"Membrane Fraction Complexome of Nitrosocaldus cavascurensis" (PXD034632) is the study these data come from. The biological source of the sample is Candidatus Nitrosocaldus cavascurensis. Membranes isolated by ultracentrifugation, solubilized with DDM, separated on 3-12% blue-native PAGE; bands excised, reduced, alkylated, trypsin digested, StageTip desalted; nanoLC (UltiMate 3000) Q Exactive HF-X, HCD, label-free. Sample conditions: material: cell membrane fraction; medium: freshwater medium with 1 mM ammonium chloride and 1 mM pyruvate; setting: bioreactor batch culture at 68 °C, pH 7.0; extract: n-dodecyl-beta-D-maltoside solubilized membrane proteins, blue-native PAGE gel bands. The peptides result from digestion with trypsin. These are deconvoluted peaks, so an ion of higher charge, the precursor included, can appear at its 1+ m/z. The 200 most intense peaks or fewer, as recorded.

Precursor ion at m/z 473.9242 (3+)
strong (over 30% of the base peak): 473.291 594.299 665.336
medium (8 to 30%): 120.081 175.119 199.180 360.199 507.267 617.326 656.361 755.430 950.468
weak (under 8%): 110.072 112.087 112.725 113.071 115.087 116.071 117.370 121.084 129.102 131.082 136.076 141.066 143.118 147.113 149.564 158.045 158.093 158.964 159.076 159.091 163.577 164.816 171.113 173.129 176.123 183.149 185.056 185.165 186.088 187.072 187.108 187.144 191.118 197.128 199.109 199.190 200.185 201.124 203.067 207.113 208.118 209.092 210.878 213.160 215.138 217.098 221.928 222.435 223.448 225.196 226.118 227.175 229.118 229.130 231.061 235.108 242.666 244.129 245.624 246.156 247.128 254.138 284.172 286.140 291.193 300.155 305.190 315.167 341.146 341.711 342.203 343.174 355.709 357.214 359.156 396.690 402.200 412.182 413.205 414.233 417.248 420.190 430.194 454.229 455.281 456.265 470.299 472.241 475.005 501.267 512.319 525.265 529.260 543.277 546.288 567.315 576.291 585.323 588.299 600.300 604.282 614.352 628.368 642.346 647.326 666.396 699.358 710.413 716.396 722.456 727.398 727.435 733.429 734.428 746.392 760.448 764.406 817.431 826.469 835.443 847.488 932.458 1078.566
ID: LLDKDAVASFNAR
Estimated confidence: near certain, 99%
Calculated monoisotopic mass: 1418.7518 Da
Precursor mass error: -0.7 ppm
Intensity explained: 60%
Source protein: Putative Copper resistance D domain protein (NCAV_1576, A0A2K5ASY5)
Measured neutral mass: 1418.751 Da
Stretches of unproven order: none
Fragment annotation: y5 (594.30), y6 (665.34), y4 (507.27), b6 (656.36), y3 (360.20), a2 (199.18), F immonium (120.08), y1 (175.12), b7 (755.43), y9 (950.47), int(SF-CO) (207.11), a7 (727.44), y6-H2O (647.33), y7 (764.41), b2 (227.18), int(DKDA) (430.19), y8 (835.44), y2 (246.16), a6 (628.37), int(DKD) (359.16), int(DK) (244.13), b5 (585.32), y3-NH3 (343.17), y4++ (254.14), int(AS) (159.08), int(AS-CO) (131.08), y1-NH3 (158.09), y10 (1078.57), b5-H2O (567.32), y9-H2O (932.46), int(LDKD) (472.24), int(AV) (171.11), int(AV-CO) (143.12), int(KDA) (315.17), y5-H2O (576.29), b8 (826.47), int(SF) (235.11), y1 M+1 (176.12), int(DAV) (286.14), a2 M+1 (200.19), y2-NH3 (229.13), b3 (342.20), int(NA) (186.09), F immonium M+1 (121.08), y11-H2O++ (588.30), int(DA) (187.07), y8-H2O (817.43), int(KDAV) (414.23), int(LD-CO) (201.12), b4 (470.30), int(LDK) (357.21), int(ASFN) (420.19), R-NH3 immonium (112.09), int(SF-H2O) (217.10), int(AS-H2O) (141.07), y7-H2O (746.39), y4-NH3++ (245.62), int(LD) (229.12), int(SF-CO) M+1 (208.12)